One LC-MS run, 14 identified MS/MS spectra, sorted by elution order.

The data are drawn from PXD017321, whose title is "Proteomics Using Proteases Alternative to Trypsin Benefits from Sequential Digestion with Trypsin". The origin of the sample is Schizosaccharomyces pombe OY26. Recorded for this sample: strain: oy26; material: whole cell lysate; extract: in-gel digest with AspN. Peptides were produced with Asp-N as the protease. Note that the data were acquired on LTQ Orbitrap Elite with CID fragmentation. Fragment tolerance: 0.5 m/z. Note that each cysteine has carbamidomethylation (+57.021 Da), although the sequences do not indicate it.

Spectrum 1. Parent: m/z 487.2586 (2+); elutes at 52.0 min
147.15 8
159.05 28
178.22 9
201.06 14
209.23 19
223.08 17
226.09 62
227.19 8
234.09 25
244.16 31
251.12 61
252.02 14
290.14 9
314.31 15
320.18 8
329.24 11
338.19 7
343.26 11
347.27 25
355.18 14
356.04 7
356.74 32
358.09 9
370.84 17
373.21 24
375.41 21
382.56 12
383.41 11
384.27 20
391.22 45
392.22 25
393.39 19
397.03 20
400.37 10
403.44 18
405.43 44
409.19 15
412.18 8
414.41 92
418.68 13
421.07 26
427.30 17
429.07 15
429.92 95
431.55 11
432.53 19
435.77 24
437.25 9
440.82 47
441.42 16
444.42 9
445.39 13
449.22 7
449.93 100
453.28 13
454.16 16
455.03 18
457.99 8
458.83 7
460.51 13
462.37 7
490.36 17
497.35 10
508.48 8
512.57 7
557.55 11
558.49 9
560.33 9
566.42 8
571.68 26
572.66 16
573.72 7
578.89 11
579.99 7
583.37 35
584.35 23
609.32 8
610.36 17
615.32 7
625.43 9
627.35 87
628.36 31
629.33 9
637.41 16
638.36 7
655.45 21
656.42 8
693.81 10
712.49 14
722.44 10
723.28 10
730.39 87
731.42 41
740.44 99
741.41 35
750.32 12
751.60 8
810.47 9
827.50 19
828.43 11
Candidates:
1. DKFVHISAG, 99%
Measured neutral mass: 972.503 Da
Order not fixed by the main ion series: none
Annotation: [(147.15, "y2"), (226.09, "b2-H2O"), (234.09, "y3"), (244.16, "b2"), (329.24, "y4-H2O"), (347.27, "y4"), (373.21, "b3-H2O"), (391.22, "b3"), (414.41, "b7²⁺"), (429.92, "y8²⁺"), (449.93, "b8²⁺"), (462.37, "a4"), (490.36, "b4"), (583.37, "y6"), (609.32, "b5-H2O"), (610.36, "b5-NH3"), (627.35, "b5"), (628.36, "b5+i"), (722.44, "b6-H2O"), (730.39, "y7"), (731.42, "y7+i"), (740.44, "b6"), (741.41, "b6+i"), (810.47, "b7-NH3"), (827.50, "b7"), (828.43, "b7+i")]

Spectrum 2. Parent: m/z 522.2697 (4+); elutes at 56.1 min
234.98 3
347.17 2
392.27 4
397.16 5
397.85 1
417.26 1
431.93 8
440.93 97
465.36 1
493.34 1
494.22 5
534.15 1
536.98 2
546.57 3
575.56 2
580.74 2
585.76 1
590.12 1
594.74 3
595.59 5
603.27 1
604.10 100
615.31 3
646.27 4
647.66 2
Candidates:
1. DKIRYQSLSDPHALDAEK, 90%
Measured neutral mass: 2085.050 Da
Order not fixed by the main ion series: D1-S9, A13-K18
Annotation: [(392.27, "y7²⁺"), (431.93, "y8-H2O²⁺"), (440.93, "y8²⁺"), (546.57, "b9²⁺"), (594.74, "b10-H2O²⁺"), (604.10, "b10²⁺"), (646.27, "y6")]

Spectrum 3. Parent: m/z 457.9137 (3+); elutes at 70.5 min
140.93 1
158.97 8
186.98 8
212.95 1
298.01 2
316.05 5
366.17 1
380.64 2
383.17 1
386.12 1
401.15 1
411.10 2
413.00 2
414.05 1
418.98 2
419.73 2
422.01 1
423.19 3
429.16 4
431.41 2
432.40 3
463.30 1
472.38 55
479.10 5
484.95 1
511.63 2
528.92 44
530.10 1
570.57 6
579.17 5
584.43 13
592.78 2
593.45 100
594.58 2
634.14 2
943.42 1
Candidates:
1. DAEIPAINSWKK, 90%
Measured neutral mass: 1370.719 Da
Order not fixed by the main ion series: D1-A2, P5-K12
Annotation: [(186.98, "b2"), (298.01, "b3-H2O"), (316.05, "b3"), (411.10, "b4-H2O"), (429.16, "b4"), (472.38, "y8²⁺"), (528.92, "y9²⁺"), (579.17, "b6-H2O"), (584.43, "y10-H2O²⁺"), (593.45, "y10²⁺")]

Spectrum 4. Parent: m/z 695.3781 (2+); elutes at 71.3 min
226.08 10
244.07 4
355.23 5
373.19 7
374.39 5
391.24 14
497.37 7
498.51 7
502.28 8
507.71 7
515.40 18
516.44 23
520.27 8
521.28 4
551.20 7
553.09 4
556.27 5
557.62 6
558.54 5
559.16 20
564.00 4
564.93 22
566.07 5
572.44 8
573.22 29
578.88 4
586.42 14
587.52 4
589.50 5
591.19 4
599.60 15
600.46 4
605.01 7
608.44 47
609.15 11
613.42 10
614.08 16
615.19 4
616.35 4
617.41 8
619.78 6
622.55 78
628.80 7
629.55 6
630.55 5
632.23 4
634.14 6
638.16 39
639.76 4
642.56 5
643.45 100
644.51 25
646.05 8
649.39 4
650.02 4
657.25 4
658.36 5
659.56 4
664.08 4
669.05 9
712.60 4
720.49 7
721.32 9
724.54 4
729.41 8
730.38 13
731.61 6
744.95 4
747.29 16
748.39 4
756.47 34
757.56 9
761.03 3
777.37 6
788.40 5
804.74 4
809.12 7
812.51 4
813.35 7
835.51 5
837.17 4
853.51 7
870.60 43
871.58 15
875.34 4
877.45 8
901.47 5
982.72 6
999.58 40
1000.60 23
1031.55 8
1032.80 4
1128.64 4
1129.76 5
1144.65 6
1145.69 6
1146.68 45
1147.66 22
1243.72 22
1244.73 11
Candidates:
1. DKFENLGARLVQ, 99%
Measured neutral mass: 1388.742 Da
Order not fixed by the main ion series: none
Annotation: [(226.08, "b2-H2O"), (373.19, "b3-H2O"), (391.24, "b3"), (497.37, "y4-H2O"), (502.28, "b4-H2O"), (515.40, "y4"), (516.44, "b9²⁺"), (520.27, "b4"), (586.42, "y5"), (587.52, "y5+i"), (616.35, "b5-H2O"), (617.41, "b5-NH3"), (622.55, "b11²⁺"), (638.16, "y11²⁺"), (643.45, "y6"), (644.51, "y6+i"), (729.41, "b6-H2O"), (730.38, "b6-NH3"), (747.29, "b6"), (748.39, "b6+i"), (756.47, "y7"), (757.56, "y7+i"), (853.51, "y8-NH3"), (870.60, "y8"), (871.58, "y8+i"), (999.58, "y9"), (1000.60, "y9+i"), (1031.55, "b9"), (1128.64, "y10-H2O"), (1144.65, "b10"), (1146.68, "y10"), (1147.66, "y10+i"), (1243.72, "b11"), (1244.73, "b11+i")]

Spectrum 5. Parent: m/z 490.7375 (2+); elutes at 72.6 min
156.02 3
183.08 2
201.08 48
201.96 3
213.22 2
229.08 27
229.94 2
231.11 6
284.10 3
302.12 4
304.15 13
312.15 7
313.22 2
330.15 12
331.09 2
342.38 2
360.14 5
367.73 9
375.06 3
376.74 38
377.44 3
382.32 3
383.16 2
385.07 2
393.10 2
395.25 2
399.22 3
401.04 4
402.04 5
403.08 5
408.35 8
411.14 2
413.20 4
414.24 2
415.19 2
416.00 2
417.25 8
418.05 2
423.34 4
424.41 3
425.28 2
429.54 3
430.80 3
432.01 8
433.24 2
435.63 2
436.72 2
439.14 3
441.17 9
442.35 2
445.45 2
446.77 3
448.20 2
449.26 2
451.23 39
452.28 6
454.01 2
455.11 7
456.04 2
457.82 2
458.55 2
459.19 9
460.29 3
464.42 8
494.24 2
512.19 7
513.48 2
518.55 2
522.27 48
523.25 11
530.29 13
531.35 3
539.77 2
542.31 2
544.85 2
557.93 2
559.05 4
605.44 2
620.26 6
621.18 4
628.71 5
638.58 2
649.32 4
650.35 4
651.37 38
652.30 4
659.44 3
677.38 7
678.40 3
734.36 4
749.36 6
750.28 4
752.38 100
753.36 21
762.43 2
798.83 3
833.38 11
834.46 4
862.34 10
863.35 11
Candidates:
1. DITEAFRE, 99%
Measured neutral mass: 979.460 Da
Order not fixed by the main ion series: D1-I2
Annotation: [(201.08, "a2"), (229.08, "b2"), (302.12, "a3"), (304.15, "y2"), (312.15, "b3-H2O"), (330.15, "b3"), (367.73, "y6-H2O²⁺"), (376.74, "y6²⁺"), (441.17, "b4-H2O"), (442.35, "b4-H2O+i"), (451.23, "y3"), (452.28, "y3+i"), (459.19, "b4"), (460.29, "b4+i"), (512.19, "b5-H2O"), (522.27, "y4"), (523.25, "y4+i"), (530.29, "b5"), (531.35, "b5+i"), (651.37, "y5"), (652.30, "y5+i"), (677.38, "b6"), (678.40, "b6+i"), (734.36, "y6-H2O"), (752.38, "y6"), (753.36, "y6+i"), (833.38, "b7"), (834.46, "b7+i")]

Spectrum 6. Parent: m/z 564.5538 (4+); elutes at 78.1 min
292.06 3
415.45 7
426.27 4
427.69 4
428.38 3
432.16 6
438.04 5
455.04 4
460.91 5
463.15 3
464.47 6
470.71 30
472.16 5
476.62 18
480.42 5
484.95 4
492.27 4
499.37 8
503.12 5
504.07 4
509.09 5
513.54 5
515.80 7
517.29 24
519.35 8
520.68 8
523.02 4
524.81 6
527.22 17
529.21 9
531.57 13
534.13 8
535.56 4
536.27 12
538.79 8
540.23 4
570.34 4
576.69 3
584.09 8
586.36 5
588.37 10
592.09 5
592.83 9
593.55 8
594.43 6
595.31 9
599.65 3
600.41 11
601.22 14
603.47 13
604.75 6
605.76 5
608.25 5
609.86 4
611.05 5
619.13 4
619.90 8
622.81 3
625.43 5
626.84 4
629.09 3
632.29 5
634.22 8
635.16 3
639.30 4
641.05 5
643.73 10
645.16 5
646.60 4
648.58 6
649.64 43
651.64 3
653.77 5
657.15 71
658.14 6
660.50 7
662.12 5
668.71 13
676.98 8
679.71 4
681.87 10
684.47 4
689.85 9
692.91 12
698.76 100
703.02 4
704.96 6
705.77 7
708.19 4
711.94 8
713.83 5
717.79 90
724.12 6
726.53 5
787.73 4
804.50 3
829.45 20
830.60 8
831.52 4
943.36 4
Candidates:
1. DRRALIEAATSKNPKFFFGS, 99%
Measured neutral mass: 2254.186 Da
Order not fixed by the main ion series: D1-A4, L5-S11, P14-F16
Annotation: [(476.62, "b13³⁺"), (499.37, "b4"), (536.27, "y9²⁺"), (592.83, "b11²⁺"), (595.31, "b5-NH3"), (600.41, "b16³⁺"), (649.64, "b17³⁺"), (657.15, "b12²⁺"), (698.76, "b18³⁺"), (717.79, "b19³⁺"), (829.45, "y7"), (830.60, "y7+i")]

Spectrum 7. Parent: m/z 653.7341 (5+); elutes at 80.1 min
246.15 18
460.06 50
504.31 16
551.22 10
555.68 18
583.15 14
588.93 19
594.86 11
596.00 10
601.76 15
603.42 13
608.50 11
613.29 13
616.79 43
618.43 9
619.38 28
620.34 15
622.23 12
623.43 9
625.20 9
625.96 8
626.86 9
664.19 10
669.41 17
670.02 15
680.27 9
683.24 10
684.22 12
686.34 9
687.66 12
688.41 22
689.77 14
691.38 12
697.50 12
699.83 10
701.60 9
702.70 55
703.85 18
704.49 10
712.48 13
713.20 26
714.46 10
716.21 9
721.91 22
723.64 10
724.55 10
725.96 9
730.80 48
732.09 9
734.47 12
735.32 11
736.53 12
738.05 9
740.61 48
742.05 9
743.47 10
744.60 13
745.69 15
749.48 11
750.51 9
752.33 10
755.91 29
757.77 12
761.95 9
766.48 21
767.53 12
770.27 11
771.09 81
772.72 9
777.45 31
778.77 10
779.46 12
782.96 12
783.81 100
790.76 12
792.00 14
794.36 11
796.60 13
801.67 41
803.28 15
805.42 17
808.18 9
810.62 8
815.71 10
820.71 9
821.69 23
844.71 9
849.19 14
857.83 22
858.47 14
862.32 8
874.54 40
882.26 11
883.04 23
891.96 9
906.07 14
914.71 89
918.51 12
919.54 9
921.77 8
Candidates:
1. DACAVKCIELVNKYLKRAVDNGKDEEAR, 99%
Measured neutral mass: 3263.634 Da
Order not fixed by the main ion series: D1-K6, I8-L10, V11-K23, A27-R28
Annotation: [(246.15, "y2"), (460.06, "b8²⁺ or y8²⁺"), (504.31, "y4"), (619.38, "y5"), (620.34, "y5+i"), (702.70, "y18³⁺"), (805.42, "b7"), (874.54, "y22³⁺"), (918.51, "y8 or b8")]

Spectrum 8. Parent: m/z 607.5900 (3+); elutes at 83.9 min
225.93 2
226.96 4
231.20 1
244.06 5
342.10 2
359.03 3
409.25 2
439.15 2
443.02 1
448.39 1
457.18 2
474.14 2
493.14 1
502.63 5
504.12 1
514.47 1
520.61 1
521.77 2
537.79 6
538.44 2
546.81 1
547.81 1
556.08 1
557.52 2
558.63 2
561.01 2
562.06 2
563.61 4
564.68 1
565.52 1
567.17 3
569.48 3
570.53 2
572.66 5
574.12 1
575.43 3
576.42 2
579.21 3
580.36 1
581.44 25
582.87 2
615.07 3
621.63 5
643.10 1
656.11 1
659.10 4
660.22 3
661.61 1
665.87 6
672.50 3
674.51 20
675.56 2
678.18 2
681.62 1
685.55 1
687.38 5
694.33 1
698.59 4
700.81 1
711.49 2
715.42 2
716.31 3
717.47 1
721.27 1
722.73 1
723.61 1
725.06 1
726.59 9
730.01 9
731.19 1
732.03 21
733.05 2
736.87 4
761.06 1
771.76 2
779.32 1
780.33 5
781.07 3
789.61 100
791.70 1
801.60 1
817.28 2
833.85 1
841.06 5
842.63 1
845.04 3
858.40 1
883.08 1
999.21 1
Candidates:
1. DQDDWSAWTHMKAET, 99%
Measured neutral mass: 1819.748 Da
Order not fixed by the main ion series: D1-Q2, A7-W8, K12-T15
Annotation: [(244.06, "b2"), (409.25, "y7²⁺"), (474.14, "b4"), (537.79, "y9²⁺"), (579.21, "y5"), (580.36, "y5+i"), (581.44, "y10²⁺"), (674.51, "y11²⁺"), (687.38, "b11²⁺"), (716.31, "y6"), (717.47, "y6+i"), (732.03, "y12²⁺"), (789.61, "y13²⁺")]

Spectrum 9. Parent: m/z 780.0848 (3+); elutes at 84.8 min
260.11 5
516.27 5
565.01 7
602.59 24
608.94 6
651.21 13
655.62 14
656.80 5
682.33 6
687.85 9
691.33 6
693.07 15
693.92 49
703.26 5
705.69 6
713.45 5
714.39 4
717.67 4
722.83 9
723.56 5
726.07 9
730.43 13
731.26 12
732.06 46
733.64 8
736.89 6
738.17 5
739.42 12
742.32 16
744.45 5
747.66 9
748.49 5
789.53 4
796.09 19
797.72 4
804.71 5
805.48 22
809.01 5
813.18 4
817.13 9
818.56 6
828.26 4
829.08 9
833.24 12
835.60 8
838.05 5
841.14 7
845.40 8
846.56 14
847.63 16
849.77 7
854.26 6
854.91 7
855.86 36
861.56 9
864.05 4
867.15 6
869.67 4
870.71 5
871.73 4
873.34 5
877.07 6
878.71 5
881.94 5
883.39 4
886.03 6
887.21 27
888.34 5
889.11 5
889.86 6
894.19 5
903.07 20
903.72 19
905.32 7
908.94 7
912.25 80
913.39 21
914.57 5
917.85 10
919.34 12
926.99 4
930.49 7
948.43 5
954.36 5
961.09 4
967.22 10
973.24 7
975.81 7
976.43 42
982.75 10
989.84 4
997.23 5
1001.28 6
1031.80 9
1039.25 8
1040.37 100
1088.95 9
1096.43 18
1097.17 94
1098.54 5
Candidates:
1. DPKSATILIHGPNTYTIQQIQ, 90%
Measured neutral mass: 2337.233 Da
Order not fixed by the main ion series: D1-Y15, I20-Q21
Annotation: [(260.11, "y2"), (516.27, "y4"), (651.21, "b18³⁺"), (693.92, "b19³⁺"), (730.43, "y6"), (796.09, "b15-H2O²⁺"), (846.56, "b16-H2O²⁺"), (855.86, "b16²⁺"), (903.07, "b17-H2O²⁺"), (912.25, "b17²⁺"), (967.22, "b18-H2O²⁺"), (976.43, "b18²⁺"), (1040.37, "b19²⁺")]

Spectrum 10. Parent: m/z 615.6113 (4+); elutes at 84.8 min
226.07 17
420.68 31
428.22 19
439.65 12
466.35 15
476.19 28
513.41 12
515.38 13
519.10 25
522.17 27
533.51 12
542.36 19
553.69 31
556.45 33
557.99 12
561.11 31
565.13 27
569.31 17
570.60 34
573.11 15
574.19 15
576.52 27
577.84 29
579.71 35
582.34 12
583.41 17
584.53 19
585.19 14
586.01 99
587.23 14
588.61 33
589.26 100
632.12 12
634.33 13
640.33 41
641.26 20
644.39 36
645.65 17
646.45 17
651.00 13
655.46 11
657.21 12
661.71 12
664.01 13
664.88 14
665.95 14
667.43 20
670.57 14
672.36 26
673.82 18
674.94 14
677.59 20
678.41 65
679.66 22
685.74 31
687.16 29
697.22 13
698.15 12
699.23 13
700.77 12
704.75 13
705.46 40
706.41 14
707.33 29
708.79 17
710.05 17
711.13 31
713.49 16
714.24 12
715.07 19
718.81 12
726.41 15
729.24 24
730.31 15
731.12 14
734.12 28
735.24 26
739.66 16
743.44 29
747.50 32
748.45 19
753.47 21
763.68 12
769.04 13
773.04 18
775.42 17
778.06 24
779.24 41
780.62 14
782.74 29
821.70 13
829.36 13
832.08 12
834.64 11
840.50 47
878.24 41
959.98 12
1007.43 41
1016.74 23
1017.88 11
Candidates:
1. (+42.01)-SKANISSKLKKVVESIYNPKLA, 99%
Measured neutral mass: 2458.416 Da
Order not fixed by the main ion series: S1-I5, S6-V12, V13-E14, P19-A22
Annotation: [(428.22, "y4"), (542.36, "y5"), (556.45, "b5"), (586.01, "b16³⁺"), (640.33, "b17³⁺"), (664.01, "b12²⁺"), (678.41, "b18³⁺"), (705.46, "y6"), (706.41, "y6+i"), (713.49, "b13²⁺ or b7-NH3"), (778.06, "b14²⁺"), (821.70, "b15²⁺"), (840.50, "b8-H2O"), (878.24, "b16²⁺"), (1016.74, "b18²⁺")]

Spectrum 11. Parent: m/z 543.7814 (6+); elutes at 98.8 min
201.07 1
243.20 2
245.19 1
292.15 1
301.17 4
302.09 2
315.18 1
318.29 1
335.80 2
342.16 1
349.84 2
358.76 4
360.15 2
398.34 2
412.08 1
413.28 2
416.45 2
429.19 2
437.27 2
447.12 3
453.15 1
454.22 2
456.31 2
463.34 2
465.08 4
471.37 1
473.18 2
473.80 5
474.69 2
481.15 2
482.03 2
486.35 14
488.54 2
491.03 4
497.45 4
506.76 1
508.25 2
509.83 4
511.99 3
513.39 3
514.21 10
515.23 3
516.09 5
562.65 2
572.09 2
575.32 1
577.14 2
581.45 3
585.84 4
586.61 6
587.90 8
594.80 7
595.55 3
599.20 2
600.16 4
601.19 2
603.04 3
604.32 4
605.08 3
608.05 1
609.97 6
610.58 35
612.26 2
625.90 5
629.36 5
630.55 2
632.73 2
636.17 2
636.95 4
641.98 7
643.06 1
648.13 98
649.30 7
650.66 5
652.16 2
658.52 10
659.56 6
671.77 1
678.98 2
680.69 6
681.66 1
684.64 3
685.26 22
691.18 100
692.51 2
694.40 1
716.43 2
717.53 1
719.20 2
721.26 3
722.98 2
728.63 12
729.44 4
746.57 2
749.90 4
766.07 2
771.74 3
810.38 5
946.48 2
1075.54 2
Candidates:
1. DGSRNVSDDELEIARIQGETFFKTVFRK, 99%
Measured neutral mass: 3256.645 Da
Order not fixed by the main ion series: D1-V6, D8-E10, I13-K28
Annotation: [(629.36, "b6"), (630.55, "b6+i"), (648.13, "y16³⁺"), (691.18, "y17³⁺"), (716.43, "b7"), (717.53, "b7+i"), (728.63, "y18³⁺")]

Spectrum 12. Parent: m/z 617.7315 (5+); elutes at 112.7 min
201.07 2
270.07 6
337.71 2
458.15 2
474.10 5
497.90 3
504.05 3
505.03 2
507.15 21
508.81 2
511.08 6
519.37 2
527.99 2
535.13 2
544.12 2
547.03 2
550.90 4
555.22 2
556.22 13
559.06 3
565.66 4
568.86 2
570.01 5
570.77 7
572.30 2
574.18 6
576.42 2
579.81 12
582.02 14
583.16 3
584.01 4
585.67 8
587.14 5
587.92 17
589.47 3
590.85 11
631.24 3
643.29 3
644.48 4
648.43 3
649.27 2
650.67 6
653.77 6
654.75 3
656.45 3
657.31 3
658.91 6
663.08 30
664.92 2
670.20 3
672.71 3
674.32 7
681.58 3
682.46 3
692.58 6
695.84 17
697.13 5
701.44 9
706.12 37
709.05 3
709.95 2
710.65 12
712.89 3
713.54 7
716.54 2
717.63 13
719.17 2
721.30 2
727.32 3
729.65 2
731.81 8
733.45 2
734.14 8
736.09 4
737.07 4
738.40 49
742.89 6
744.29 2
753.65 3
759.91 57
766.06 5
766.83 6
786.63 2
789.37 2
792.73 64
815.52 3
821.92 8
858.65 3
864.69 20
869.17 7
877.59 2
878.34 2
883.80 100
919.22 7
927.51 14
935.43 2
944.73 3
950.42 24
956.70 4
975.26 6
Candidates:
1. DLNNAREISRHIVFAVLKQAVSEGMSTV, 99%
Measured neutral mass: 3083.621 Da
Order not fixed by the main ion series: D1-F14, V16-V21, S22-E23, S26-V28
Annotation: [(556.22, "b14³⁺"), (579.81, "b15³⁺"), (701.44, "y14-H2O²⁺ or b12-H2O²⁺"), (710.65, "y14²⁺ or b12²⁺"), (759.91, "b13²⁺ or b20³⁺"), (792.73, "b21³⁺"), (864.69, "b23³⁺"), (883.80, "b24³⁺"), (927.51, "b25³⁺")]

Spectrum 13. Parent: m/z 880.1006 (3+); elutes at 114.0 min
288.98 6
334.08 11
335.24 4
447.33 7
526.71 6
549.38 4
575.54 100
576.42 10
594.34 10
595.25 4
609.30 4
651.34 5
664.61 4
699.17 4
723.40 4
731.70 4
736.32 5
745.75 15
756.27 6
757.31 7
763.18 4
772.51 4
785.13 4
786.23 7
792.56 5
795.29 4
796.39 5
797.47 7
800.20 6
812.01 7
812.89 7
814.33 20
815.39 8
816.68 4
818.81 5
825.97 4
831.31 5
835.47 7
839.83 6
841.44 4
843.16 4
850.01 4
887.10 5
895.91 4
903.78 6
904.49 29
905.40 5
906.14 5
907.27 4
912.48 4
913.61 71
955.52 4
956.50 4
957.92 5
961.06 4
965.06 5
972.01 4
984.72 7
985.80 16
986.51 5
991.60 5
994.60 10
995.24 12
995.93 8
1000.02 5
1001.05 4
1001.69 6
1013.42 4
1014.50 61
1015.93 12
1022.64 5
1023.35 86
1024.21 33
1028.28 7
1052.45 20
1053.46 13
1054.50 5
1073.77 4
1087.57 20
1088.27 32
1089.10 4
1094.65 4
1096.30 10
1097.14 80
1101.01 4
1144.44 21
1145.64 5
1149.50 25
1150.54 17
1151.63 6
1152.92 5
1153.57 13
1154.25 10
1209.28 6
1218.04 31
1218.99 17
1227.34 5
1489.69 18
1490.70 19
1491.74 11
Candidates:
1. DAFLFGYPTRYGTPPAQFRTFW, 99%
Measured neutral mass: 2637.280 Da
Order not fixed by the main ion series: D1-F3, P8-T13, A16-Q17, R19-F21
Annotation: [(334.08, "b3"), (575.54, "y9²⁺"), (594.34, "b5"), (595.25, "b5+i"), (609.30, "y4"), (651.34, "b6"), (745.75, "b13²⁺"), (756.27, "y5"), (796.39, "b7-H2O"), (814.33, "b7"), (815.39, "b7+i"), (955.52, "y7"), (994.60, "y16²⁺"), (1015.93, "b18²⁺"), (1023.35, "y17²⁺"), (1052.45, "y8"), (1053.46, "y8+i"), (1087.57, "y18-H2O²⁺"), (1096.30, "y18²⁺"), (1149.50, "y9"), (1153.57, "y19²⁺"), (1218.04, "b21²⁺"), (1489.69, "b13"), (1490.70, "b13+i")]

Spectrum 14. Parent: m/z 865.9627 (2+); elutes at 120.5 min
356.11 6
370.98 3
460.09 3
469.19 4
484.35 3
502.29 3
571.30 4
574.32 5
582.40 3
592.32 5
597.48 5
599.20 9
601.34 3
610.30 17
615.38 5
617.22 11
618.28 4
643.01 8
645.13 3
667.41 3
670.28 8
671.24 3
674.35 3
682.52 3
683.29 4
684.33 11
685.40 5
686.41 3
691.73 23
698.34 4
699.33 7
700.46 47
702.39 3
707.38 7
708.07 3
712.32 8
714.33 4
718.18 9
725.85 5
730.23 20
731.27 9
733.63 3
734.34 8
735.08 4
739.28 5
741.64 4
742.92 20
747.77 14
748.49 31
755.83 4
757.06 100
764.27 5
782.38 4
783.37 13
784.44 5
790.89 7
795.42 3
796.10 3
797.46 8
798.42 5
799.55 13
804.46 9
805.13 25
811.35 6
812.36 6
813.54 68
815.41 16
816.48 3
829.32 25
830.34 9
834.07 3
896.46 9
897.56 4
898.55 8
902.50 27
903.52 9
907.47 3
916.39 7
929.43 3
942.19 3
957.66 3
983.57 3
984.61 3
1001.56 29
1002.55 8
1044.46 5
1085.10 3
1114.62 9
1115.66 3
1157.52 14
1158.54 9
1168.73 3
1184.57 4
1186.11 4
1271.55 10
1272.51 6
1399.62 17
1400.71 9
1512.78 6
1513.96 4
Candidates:
1. DLDDSAIVSKLNQILS, 99%
Measured neutral mass: 1729.911 Da
Order not fixed by the main ion series: D1-A6
Annotation: [(574.32, "y5"), (599.20, "b6-H2O"), (617.22, "b6"), (618.28, "b6+i"), (670.28, "y6-NH3"), (671.24, "y6-NH3+i"), (700.46, "b13²⁺"), (712.32, "b7-H2O"), (730.23, "b7"), (731.27, "b7+i"), (742.92, "y14-H2O²⁺"), (757.06, "b14²⁺"), (797.46, "y7-H2O"), (799.55, "y15-H2O²⁺"), (811.35, "b8-H2O"), (813.54, "b15²⁺"), (815.41, "y7"), (816.48, "y7+i"), (829.32, "b8"), (830.34, "b8+i"), (902.50, "y8"), (903.52, "y8+i"), (916.39, "b9"), (983.57, "y9-H2O"), (1001.56, "y9"), (1002.55, "y9+i"), (1044.46, "b10"), (1114.62, "y10"), (1115.66, "y10+i"), (1157.52, "b11"), (1158.54, "b11+i"), (1271.55, "b12"), (1272.51, "b12+i"), (1399.62, "b13"), (1400.71, "b13+i"), (1512.78, "b14"), (1513.96, "b14+i")]